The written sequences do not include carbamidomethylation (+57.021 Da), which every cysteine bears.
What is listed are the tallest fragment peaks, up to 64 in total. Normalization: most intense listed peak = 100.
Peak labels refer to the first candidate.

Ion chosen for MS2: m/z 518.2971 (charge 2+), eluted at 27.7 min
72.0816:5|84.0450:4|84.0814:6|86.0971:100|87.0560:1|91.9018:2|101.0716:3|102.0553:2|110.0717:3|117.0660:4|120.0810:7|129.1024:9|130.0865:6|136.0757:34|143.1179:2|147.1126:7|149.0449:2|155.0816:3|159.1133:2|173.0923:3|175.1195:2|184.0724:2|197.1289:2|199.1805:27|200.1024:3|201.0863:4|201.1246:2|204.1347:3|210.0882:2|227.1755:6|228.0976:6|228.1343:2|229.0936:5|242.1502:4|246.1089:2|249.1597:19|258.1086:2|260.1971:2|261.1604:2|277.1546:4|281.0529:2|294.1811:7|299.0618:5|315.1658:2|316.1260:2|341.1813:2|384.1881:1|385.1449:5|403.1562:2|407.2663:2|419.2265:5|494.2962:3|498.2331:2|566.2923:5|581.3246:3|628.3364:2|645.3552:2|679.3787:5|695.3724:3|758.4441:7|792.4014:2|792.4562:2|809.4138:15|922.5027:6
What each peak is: Imm-K-NH3 84.0814, Imm-L/I 86.0971, Imm-N 87.0560, Imm-F 120.0810, y1-H2O+ 129.1024, y1-NH3+ 130.0865, y1+ 147.1126, a2+ 199.1805, int(SI) 201.1246, b2+ 227.1755, int(LN) 228.1343, int(NN) 229.0936, int(IF) 261.1604, y2-NH3+ 277.1546, y2+ 294.1811, int(NNS) 316.1260, int(NNSS) 403.1562, y3+ 407.2663, y4+ 494.2962, y5+ 581.3246, y6+ 695.3724, y7+ 809.4138, y8+ 922.5027
Proposed peptide: ILNNSSIFK
Match probability: 99%
Calculated monoisotopic mass: 1034.5760 Da
Precursor mass error: +3.5 ppm
Matched intensity: 57%
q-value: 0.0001
Source protein: Shugoshin 2 (SGO2, Q562F6)
Residues: 43-51
Observed mass: 1034.580 Da
Order not fixed by the main ion series: none

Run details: In terms of species, the sample is from Homo sapiens. Experimental condition: strain: HEK293T; material: cells; treatment: paclitaxel (mitotic arrest); time: mitosis; medium: DMEM with 10% fetal bovine serum; extract: anti-FLAG immunoprecipitation, in-gel digest. The digestion used trypsin. Tandem mass spectra were obtained on Q Exactive HF by means of HCD fragmentation.